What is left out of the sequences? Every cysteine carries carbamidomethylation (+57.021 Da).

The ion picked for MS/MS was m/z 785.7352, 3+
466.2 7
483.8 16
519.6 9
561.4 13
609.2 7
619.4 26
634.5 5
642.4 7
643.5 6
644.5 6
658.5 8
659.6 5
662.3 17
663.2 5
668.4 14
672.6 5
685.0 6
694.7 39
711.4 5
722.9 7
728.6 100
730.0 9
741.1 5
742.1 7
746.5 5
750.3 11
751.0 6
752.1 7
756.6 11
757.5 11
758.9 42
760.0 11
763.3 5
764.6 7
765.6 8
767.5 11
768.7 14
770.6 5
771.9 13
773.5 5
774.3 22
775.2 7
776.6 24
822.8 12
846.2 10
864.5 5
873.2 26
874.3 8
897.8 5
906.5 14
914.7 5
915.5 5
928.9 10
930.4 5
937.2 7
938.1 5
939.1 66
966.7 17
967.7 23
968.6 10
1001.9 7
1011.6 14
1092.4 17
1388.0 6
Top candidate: unidentified

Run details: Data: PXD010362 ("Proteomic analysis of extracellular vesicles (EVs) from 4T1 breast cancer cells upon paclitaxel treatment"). The sample was obtained from Mus musculus. Experimental condition: strain: 4T1; material: extracellular vesicles; treatment: paclitaxel; time: 72 h; medium: EV-depleted medium with 5% FBS. Source instrument: LTQ Orbitrap Elite. Fragment m/z values are accurate only to about 0.5.